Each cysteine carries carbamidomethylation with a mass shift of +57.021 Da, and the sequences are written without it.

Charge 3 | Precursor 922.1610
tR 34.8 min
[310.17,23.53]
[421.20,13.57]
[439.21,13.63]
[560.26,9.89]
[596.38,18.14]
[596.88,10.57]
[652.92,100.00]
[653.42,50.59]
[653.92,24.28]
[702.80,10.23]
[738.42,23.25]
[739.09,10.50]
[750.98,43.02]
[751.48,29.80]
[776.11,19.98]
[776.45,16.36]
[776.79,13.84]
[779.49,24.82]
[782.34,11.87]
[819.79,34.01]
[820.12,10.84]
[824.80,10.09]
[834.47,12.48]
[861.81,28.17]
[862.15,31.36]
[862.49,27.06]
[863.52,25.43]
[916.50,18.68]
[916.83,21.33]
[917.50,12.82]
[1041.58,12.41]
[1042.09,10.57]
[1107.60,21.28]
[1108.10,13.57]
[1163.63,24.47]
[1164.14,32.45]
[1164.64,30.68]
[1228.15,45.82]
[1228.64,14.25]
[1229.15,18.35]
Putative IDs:
1) IDQLKPGGRLILPVGPAGGNQMLEQY | 90%
Modified residues: none
Chemical formula: C123H202N34O36S
Precursor mass error: -4.7 ppm
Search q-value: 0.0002
From protein: Protein-L-isoaspartate(D-aspartate) O-methyltransferase (PCMT1, P22061)
Location: 170-195
Neutral mass: 2763.461 Da
Peaks accounted for:
y2+ 310.17
y3-H2O+ 421.20
y3+ 439.21
b11++ 596.38
b12++ 652.92
b14++ 750.98
b23+++ 776.45
b15++ 779.49
b25+++ 862.15
prec-H2O+++ 916.50
b21++ 1041.58
b22++ 1107.60
b23++ 1164.14
b24++ 1228.15

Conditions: Organism: Homo sapiens. Retina homogenised, reduced/alkylated, in-solution digestion with trypsin, chymotrypsin or LysC+AspN; Evosep One C18 (30 samples/day), timsTOF Pro 2, positive mode dda-PASEF. Sample conditions: material: neural retina; clinical group: healthy (no visual impairment). Digestion: chymotrypsin. The mass spectrometer used for acquisition was timsTOF Pro 2. Fragment masses are of low resolution, good to about 0.5 m/z.